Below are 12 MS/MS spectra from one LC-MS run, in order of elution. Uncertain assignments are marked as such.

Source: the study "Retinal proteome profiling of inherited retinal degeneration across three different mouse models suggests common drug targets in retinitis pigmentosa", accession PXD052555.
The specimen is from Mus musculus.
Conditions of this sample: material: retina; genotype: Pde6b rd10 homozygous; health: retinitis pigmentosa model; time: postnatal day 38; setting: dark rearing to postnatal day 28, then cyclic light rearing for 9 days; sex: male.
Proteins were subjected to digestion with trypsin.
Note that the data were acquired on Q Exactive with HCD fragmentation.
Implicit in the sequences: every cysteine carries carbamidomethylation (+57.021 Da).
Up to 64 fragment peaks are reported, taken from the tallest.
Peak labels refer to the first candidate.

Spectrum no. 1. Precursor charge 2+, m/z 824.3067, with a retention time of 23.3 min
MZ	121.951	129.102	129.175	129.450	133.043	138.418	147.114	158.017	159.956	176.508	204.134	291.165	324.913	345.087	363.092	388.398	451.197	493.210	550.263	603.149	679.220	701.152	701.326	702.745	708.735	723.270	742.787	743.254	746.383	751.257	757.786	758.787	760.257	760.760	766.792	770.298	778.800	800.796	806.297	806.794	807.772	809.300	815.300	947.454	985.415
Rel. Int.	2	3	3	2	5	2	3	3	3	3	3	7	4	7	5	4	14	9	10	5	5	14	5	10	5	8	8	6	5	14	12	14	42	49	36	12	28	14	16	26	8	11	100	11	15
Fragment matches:
* 147.114 = y1
* 204.134 = y2
* 291.165 = y3
* 451.197 = y4
* 550.263 = y5
* 746.383 = y7
* 947.454 = y10
* 723.270 = y14++
* 766.792 = y15++
* 363.092 = b3
* 701.152 = b6
* 129.102 = y1-H2O
* 757.786 = y15-H2O++
* 345.087 = b3-H2O
* 815.300 = precursor-H2O++
* 133.043 = immonium C(cam)
Best match: DSCQGDSGGPVVCSGK, carrying a calcium ion in place of two protons (+37.947 Da) at an undetermined site
Chance of being right: 0.90
From protein: Serine protease 1 (PRSS1, P00760)
Measured neutral mass: 1646.599 Da

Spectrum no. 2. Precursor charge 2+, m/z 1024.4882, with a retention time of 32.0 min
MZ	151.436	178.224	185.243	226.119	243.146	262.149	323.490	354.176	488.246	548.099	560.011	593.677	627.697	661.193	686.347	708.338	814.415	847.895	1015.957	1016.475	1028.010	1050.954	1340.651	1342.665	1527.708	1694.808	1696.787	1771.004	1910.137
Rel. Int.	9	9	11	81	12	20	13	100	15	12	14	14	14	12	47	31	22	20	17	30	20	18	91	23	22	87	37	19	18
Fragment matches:
* 262.149 = y2
* 488.246 = y4
* 686.347 = y6
* 814.415 = y7
* 1340.651 = y12
* 1694.808 = y16
* 847.895 = y16++
* 226.119 = b2
* 354.176 = b3
* 708.338 = b7
* 1015.957 = precursor-NH3++
Best match: PQQPAGEPATQEQPTPESR
Chance of being right: 0.90
Mods: none
Bond coverage: 7 of 18
From protein: Rabphilin-3A (Rph3a, P47708)
Measured neutral mass: 2046.962 Da

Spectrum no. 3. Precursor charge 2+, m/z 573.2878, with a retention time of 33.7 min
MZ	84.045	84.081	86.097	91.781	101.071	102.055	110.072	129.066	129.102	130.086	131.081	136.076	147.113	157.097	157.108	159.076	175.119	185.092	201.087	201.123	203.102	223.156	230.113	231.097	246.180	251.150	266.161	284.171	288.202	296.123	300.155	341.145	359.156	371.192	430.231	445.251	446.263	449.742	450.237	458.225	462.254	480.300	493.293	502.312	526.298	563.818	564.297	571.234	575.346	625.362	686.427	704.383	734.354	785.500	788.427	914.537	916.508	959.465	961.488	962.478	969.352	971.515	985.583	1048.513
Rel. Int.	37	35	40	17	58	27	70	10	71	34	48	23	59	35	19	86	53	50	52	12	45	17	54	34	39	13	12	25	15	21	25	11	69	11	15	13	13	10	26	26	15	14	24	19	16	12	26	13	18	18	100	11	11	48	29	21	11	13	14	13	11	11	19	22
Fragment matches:
* 147.113 = y1
* 246.180 = y2
* 462.254 = y4
* 575.346 = y5
* 704.383 = y6
* 961.488 = y8
* 1048.513 = y9
* 185.092 = b2
* 571.234 = b5
* 129.102 = y1-H2O
* 130.086 = y1-NH3
* 296.123 = b3-H2O
* 157.097 = a2
* 371.192 = int. QEI
* 458.225 = int. QEIS
* 84.045 = immonium E-H2O
* 84.081 = immonium K-NH3
* 86.097 = immonium L/I
* 101.071 = immonium Q
* 102.055 = immonium E
Best match: PSEQEISEVK
Chance of being right: 0.99
Mods: none
Bond coverage: 7 of 9
From protein: Brefeldin A-inhibited guanine nucleotide-exchange protein 1 (Arfgef1, G3X9K3)
Measured neutral mass: 1144.561 Da

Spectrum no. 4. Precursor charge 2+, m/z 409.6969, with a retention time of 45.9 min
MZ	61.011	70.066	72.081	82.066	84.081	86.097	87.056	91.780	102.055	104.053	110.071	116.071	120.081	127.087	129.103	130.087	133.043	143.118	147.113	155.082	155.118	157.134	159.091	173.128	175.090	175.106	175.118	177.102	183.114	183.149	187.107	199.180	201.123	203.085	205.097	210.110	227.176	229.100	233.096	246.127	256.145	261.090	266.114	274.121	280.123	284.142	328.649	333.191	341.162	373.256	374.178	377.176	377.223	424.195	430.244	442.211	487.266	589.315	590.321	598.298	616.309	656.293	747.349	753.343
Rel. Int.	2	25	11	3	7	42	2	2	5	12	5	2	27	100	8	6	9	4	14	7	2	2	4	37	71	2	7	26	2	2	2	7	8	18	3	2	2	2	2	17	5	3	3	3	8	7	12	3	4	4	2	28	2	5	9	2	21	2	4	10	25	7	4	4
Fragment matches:
* 147.113 = y1
* 333.191 = y2
* 430.244 = y3
* 487.266 = y4
* 616.309 = y5
* 747.349 = y6
* 374.178 = y6++
* 203.085 = b2
* 129.103 = y1-H2O
* 130.087 = y1-NH3
* 598.298 = y5-H2O
* 175.090 = a2
* 341.162 = int. GPW
* 70.066 = immonium P
* 84.081 = immonium K-NH3
* 102.055 = immonium E
* 104.053 = immonium M
* 159.091 = immonium W
Best match: AMEGPWK
Chance of being right: 0.99
Mods: none
Bond coverage: 6 of 6
Measured neutral mass: 817.379 Da

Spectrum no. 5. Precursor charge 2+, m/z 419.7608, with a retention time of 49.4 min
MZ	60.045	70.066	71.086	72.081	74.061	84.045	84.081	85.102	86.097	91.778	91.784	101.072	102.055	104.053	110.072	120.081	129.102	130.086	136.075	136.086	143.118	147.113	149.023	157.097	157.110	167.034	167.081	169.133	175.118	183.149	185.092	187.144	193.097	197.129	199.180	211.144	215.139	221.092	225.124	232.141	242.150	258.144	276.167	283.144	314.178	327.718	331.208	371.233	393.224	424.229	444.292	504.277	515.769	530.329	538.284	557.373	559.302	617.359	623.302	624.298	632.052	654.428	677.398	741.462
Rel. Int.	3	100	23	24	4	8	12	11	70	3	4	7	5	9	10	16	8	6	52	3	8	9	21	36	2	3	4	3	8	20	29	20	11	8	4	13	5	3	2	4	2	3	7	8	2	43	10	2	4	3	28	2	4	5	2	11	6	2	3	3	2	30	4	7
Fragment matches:
* 175.118 = y1
* 232.141 = y2
* 331.208 = y3
* 444.292 = y4
* 557.373 = y5
* 654.428 = y6
* 327.718 = y6++
* 741.462 = y7
* 371.233 = y7++
* 185.092 = b2
* 157.110 = y1-H2O
* 314.178 = y3-NH3
* 167.081 = b2-H2O
* 157.097 = a2
* 183.149 = int. PL-CO
* 211.144 = int. PL
* 60.045 = immonium S
* 70.066 = immonium P
* 72.081 = immonium V
* 86.097 = immonium L/I
Best match: PSPLLVGR
Chance of being right: 0.99
Mods: none
Bond coverage: 7 of 7
Measured neutral mass: 837.507 Da

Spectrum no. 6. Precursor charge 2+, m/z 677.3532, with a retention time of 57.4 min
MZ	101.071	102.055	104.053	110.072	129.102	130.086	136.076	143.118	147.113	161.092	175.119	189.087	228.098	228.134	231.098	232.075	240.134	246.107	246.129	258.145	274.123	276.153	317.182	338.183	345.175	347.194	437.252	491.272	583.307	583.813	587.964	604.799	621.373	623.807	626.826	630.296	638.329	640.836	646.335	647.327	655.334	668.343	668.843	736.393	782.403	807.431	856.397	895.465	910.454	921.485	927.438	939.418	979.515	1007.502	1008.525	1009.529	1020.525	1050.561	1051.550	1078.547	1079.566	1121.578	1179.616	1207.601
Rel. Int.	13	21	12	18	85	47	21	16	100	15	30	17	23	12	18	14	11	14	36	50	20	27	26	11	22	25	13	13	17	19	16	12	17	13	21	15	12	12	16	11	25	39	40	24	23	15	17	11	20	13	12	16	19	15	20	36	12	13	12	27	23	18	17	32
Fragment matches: none made
Best match: not identified
Measured neutral mass: 1352.692 Da

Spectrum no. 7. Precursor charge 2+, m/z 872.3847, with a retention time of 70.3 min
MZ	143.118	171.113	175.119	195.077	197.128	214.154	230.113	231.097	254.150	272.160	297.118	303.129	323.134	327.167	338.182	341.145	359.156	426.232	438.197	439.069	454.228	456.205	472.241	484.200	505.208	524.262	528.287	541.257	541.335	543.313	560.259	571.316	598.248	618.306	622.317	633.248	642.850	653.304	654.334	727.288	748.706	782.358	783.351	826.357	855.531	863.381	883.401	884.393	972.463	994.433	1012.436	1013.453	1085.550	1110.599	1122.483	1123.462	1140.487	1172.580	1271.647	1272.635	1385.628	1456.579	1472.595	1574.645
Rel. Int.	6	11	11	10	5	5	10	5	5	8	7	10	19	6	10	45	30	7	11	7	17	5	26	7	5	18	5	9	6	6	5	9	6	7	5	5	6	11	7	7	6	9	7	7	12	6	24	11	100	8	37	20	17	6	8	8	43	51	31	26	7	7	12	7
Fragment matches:
* 175.119 = y1
* 338.182 = y2
* 524.262 = y3
* 653.304 = y4
* 883.401 = y6
* 1012.436 = y7
* 1140.487 = y8
* 171.113 = b2
* 272.160 = b3
* 994.433 = y7-H2O
* 1122.483 = y8-H2O
* 1123.462 = y8-NH3
* 254.150 = b3-H2O
* 456.205 = b5-NH3
* 143.118 = a2
* 863.381 = precursor-H2O++
* 303.129 = int. TSN
* 341.145 = int. QET-H2O
* 359.156 = int. QET
Best match: VATSNMQETEEWYR
Chance of being right: 0.99
Mods: none
Bond coverage: 9 of 13
From protein: Glial fibrillary acidic protein (Gfap, P03995)
Measured neutral mass: 1742.755 Da

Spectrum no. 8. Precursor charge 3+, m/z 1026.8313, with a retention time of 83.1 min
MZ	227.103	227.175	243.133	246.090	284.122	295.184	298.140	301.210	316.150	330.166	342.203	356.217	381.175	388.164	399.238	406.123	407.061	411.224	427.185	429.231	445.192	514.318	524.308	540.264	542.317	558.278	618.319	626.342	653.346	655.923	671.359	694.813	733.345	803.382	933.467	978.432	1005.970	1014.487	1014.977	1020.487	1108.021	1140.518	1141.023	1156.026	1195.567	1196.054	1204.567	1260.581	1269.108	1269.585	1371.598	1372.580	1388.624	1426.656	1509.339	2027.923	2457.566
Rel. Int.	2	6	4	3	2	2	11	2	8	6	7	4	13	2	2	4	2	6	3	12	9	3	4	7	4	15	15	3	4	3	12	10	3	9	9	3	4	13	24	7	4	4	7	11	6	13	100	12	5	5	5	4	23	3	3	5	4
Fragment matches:
* 618.319 = y5
* 733.345 = y6
* 933.467 = y8
* 1388.624 = y12
* 694.813 = y12++
* 2027.923 = y19
* 1014.487 = y19++
* 1156.026 = y22++
* 1204.567 = y23++
* 1269.108 = y24++
* 1426.656 = y27++
* 227.175 = b2
* 342.203 = b3
* 429.231 = b4
* 542.317 = b5
* 671.359 = b6
* 1371.598 = y12-NH3
* 1005.970 = y19-NH3++
* 1195.567 = y23-H2O++
* 1196.054 = y23-NH3++
* 1260.581 = y24-NH3++
* 411.224 = b4-H2O
* 524.308 = b5-H2O
* 653.346 = b6-H2O
* 514.318 = a5
* 227.103 = int. EP
* 243.133 = int. LE
* 284.122 = int. PGE
* 298.140 = int. LDS-H2O
* 316.150 = int. LDS
* 330.166 = int. SLE
* 381.175 = int. EPPG
* 445.192 = int. DSLE
Best match: LLDSLEPPGEPGPSTSIPENDTVDGREEK
Chance of being right: 0.90
Mods: none
Bond coverage: 11 of 28
From protein: TFG protein (Tfg, Q9Z1A1)
Measured neutral mass: 3077.472 Da

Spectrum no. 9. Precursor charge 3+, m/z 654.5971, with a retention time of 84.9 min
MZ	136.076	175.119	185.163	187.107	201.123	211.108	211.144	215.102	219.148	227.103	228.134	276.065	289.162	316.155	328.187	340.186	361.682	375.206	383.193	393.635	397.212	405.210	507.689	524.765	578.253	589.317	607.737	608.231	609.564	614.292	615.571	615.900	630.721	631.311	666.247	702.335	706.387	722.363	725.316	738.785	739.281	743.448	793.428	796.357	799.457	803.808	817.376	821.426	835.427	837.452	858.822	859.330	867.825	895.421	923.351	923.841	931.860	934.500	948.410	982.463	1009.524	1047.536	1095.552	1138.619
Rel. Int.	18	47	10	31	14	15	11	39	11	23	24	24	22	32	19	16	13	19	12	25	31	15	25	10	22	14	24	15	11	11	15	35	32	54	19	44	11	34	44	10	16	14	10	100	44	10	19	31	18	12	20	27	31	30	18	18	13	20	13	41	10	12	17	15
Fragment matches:
* 175.119 = y1
* 405.210 = y3
* 631.311 = y5
* 316.155 = y5++
* 702.335 = y6
* 817.376 = y7
* 948.410 = y8
* 607.737 = y10++
* 738.785 = y12++
* 867.825 = y14++
* 931.860 = y15++
* 228.134 = b2
* 858.822 = y14-H2O++
* 923.351 = y15-NH3++
* 211.108 = b2-NH3
* 739.281 = y12++ M+1
* 859.330 = y14-H2O++ M+1
Best match: VQEEFDIDMDAPETER, carrying a calcium ion in place of two protons (+37.947 Da) at an undetermined site
Chance of being right: 0.90
Measured neutral mass: 1960.769 Da

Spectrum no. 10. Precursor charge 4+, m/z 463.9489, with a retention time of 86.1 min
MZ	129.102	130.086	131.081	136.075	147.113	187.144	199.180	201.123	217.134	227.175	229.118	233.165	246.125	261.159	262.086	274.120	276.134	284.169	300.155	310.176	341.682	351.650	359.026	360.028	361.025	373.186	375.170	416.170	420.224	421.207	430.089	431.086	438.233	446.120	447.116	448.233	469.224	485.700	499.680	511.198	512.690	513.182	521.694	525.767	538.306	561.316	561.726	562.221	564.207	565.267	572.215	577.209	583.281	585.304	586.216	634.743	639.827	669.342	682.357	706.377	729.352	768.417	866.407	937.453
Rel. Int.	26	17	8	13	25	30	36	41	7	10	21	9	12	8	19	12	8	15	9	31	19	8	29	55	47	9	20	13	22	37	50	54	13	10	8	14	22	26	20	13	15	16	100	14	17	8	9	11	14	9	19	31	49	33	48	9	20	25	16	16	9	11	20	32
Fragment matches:
* 147.113 = y1
* 310.176 = y2
* 438.233 = y3
* 585.304 = y4
* 682.357 = y5
* 341.682 = y5++
* 511.198 = y8++
* 561.726 = y9++
* 262.086 = b2
* 375.170 = b3
* 129.102 = y1-H2O
* 130.086 = y1-NH3
* 420.224 = y3-H2O
* 421.207 = y3-NH3
* 136.075 = immonium Y
Best match: TCLLNETGDEPFQYK, carrying a calcium ion in place of two protons (+37.947 Da) at an undetermined site
Chance of being right: 0.90
Measured neutral mass: 1851.766 Da

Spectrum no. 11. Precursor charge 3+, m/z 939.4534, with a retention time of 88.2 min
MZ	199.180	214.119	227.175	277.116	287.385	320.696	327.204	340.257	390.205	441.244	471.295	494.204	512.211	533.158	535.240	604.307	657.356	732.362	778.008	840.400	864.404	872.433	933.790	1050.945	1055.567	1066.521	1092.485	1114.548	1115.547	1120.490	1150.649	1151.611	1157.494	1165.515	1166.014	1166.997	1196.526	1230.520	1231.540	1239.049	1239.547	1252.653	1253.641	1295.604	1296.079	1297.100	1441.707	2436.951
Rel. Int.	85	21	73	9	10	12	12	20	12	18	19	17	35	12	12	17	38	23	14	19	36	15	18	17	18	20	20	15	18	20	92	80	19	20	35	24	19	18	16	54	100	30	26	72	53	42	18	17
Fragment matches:
* 471.295 = y4
* 872.433 = y8
* 1114.548 = y10
* 1165.515 = y20++
* 1239.049 = y21++
* 1295.604 = y22++
* 227.175 = b2
* 340.257 = b3
* 1230.520 = y21-NH3++
* 199.180 = a2
* 933.790 = precursor-NH3+++
* 1115.547 = y10 M+1
* 1166.014 = y20++ M+1
* 1239.547 = y21++ M+1
Best match: IIIFEQENFQGHSHELSGPCPNLK, carrying a sodium ion in place of a proton (+21.982 Da) at an undetermined site
Chance of being right: 0.40
Measured neutral mass: 2815.338 Da

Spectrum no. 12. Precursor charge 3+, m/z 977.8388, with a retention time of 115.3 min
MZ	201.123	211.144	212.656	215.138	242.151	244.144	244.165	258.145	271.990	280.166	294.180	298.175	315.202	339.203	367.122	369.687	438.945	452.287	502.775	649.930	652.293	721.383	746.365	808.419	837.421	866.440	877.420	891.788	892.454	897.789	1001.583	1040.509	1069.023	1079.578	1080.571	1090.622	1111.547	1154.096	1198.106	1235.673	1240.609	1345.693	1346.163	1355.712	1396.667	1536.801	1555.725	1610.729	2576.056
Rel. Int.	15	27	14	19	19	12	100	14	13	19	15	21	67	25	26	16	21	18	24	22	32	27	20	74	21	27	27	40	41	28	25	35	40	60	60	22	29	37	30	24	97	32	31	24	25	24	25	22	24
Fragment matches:
* 244.165 = y2
* 315.202 = y3
* 721.383 = y7
* 808.419 = y8
* 1079.578 = y11
* 1235.673 = y13
* 1536.801 = y16
* 837.421 = y17++
* 1240.609 = y25++
* 1345.693 = y27++
* 242.151 = b3
* 339.203 = b4
* 452.287 = b5
* 298.175 = y3-NH3
* 502.775 = y10-H2O++
* 201.123 = int. IS
* 211.144 = int. PI
* 215.138 = int. LT
* 258.145 = int. SGL
Best match: LGAPISSGLSDLFDLTSGVGTLSGSYVAPK and a sodium ion in place of a proton (+21.982 Da), position not fixed by the fragments
Chance of being right: 0.40
Measured neutral mass: 2930.495 Da